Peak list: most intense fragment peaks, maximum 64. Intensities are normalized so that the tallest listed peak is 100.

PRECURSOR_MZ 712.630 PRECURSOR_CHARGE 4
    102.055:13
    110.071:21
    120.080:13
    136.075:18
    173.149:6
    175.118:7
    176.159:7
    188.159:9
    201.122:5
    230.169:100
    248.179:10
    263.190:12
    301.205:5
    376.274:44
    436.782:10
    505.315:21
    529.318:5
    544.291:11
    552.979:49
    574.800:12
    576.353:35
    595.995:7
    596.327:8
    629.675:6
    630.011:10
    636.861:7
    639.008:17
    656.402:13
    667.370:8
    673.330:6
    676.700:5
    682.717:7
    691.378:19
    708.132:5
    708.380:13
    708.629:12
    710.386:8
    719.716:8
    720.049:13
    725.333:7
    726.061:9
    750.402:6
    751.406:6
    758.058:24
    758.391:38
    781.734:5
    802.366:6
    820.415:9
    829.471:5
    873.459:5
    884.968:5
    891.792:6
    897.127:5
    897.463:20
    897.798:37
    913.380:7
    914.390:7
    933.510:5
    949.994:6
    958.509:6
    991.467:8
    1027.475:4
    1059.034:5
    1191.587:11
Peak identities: 376.274 = y1 +K[+229.1629]; 505.315 = y2 +E; 576.353 = y3 +A; 691.378 = y4 +D; 820.415 = y5 +E; 933.510 = y6 +L; 1191.587 = y8 +EE; 682.717 = y13^3; 301.205 = b1 +[+229.1629]-A; 544.291 = b3 +NE; 673.330 = b4 +E; 802.366 = b5 +E; 636.861 = b7^2 +LK[+229.1629]; 552.979 = b10^3 +RLD; 595.995 = b11^3 +E; 639.008 = b12^3 +E; 676.700 = b13^3 +L; 719.716 = b14^3 +E; 758.058 = b15^3 +D; 781.734 = b16^3 +A; 958.509 = y12-NH3^2; 884.968 = b11-NH3^2; 708.132 = parent-H2O^4; 708.380 = parent-NH3^4; 102.055 = imm E; 230.169 = cleaved tag; 596.327 = b11^3 M+1; 708.629 = parent-NH3^4 M+1; 720.049 = b14^3 M+1; 758.391 = b15^3 M+1
Putative peptide: [+229.1629]-ANEEELK[+229.1629]RLDEELEDAEK[+229.1629] 0.99
Chemical formula: C113[13C]12H206N27[15N]3O44
Calculated mass: 2846.5118 Da
Share of listed intensity explained: 62%
Cleavages seen: 13 of 17
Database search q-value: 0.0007
Organism: Mus musculus
Order taken from the database: N2-E3, L6-K7, R8-D10

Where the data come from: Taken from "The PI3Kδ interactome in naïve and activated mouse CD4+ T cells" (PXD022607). The sample under study is from Mus musculus. Affinity purification of biotin-tagged PI3K p110δ from primary mouse CD4+ T cells, compared with control purifications from BirA-only mice, identifies the p110δ interactome. Purifications from unstimulated and TCR-stimulated cells were compared, and the interactome of naïve CD4+ T cells was compared with that of IL-2-expanded T cell blasts. Three independent experiments were TMT10plex-labelled and pooled. Sample details: material: CD4+ T cell blasts; extract: streptavidin affinity purification; mixed: p110δ-AviTag vs control pull-down, unstimulated vs TCR-stimulated. Protease used: trypsin. Spectra from Q Exactive Plus, fragmentation method HCD.